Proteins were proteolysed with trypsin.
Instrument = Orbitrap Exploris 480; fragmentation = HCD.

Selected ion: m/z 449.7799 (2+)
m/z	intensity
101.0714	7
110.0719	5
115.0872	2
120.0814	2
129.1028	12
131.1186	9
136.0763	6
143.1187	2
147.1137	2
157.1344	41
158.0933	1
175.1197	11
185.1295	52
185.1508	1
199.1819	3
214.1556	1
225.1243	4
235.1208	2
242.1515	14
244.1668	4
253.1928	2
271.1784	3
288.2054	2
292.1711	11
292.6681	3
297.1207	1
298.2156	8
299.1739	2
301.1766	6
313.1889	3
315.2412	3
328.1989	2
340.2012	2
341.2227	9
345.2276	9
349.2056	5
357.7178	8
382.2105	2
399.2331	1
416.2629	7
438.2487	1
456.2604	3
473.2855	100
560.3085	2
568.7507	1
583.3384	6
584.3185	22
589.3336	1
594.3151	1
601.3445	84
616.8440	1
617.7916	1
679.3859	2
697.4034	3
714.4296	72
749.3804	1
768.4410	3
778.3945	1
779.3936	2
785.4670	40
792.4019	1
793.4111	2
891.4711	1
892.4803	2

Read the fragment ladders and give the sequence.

Precursor (2+) at m/z 449.7799: neutral mass 897.545 Da.

Take water plus a proton (19.018) as the start and read the y series from the C-terminus:
y1 175.1197: +156.1019 = R
y2 288.2054: +113.0857 = L/I
y3 345.2276: +57.0222 = G
y4 416.2629: +71.0353 = A
y5 473.2855: +57.0226 = G
y6 601.3445: +128.0590 = Q
y7 714.4296: +113.0851 = L/I
y8 785.4670: +71.0374 = A
Last y -> MH+ (whole peptide): 113.09 = L/I

b series read N-terminus first; origin at a proton (1.007):
b2 185.1295: +184.1222 = a mass that would fit A + L/I
b3 298.2156: +113.0861 = L/I

The assignment is LALQGAGIR, and calculation gives its mass as 897.540 Da. Telling L from I takes more than these masses.

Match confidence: 99%
Peaks accounted for: 473.2855 (y5); 601.3445 (y6); 714.4296 (y7); 185.1295 (b2); 157.1344 (a2); 785.4670 (y8); 584.3185 (y6-17); 242.1515 (int(LQ)); 175.1197 (y1); 345.2276 (y3); 298.2156 (b3); 357.7178 (y7^2); 101.0714 (imm(Q)); 416.2629 (y4); 301.1766 (y6^2); 349.2056 (y7-17^2); 697.4034 (y7-17); 456.2604 (y5-17); 313.1889 (int(ALQ)); 768.4410 (y8-17); 271.1784 (y2-17); 328.1989 (y3-17); 299.1739 (int(LQG)); 288.2054 (y2); 158.0933 (y1-17); 214.1556 (int(LQ-28)); 399.2331 (y4-17)